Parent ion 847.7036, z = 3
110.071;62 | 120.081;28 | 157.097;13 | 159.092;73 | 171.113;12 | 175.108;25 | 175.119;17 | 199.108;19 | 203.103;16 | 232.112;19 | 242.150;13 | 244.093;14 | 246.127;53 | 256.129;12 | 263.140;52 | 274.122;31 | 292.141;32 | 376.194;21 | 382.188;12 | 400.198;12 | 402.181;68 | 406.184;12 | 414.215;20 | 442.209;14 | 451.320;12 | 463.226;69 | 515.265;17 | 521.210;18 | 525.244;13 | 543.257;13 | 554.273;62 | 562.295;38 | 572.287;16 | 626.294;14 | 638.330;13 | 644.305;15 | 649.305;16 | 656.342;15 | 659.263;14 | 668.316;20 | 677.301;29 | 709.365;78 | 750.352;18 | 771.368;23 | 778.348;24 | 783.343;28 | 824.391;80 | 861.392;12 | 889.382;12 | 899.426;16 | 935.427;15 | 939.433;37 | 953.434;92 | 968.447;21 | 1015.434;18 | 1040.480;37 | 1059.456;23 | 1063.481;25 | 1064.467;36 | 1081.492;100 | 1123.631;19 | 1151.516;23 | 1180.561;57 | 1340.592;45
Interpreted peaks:
* 175.119 = y1 +R
* 376.194 = y4 +GGS
* 463.226 = y5 +S
* 562.295 = y6 +V
* 709.365 = y7 +F
* 824.391 = y8 +D
* 953.434 = y9 +E
* 1081.492 = y10 +Q
* 1180.561 = y11 +V
* 1340.592 = y12 +C[Carbamidomethyl]
* 274.122 = b2 +C[Carbamidomethyl]L
* 402.181 = b3 +Q
* 515.265 = b4 +L
* 572.287 = b5 +G
* 1015.434 = b9
* 935.427 = y9-18
* 1063.481 = y10-18
* 1064.467 = y10-17
* 783.343 = y14-18^2
* 554.273 = b5-18
* 246.127 = a2
* 171.113 = internal-LG
* 242.150 = internal-LQ
* 120.081 = imm(F)
* 159.092 = imm(W)
First choice: C[Carbamidomethyl]LQLGPEC[Carbamidomethyl]GWC[Carbamidomethyl]VQEDFVSGGSR (confidence 99%)
PTMs: carbamidomethylation on C1, carbamidomethylation on C8 and carbamidomethylation on C11; Chemical formula: C106H161N31O36S3; Calculated monoisotopic mass: 2540.0883 Da; Matched intensity: 58%; Cleavages seen: 15 of 21; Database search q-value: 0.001; Organism: Rattus norvegicus

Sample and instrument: Sample from Rattus norvegicus. Recorded for this sample: material: hippocampus; time: young adult (8 weeks old at start); tmt mix: ethanol gavage and water gavage rats; fraction: 13. The peptides result from digestion with trypsin. Measured on Q Exactive HF.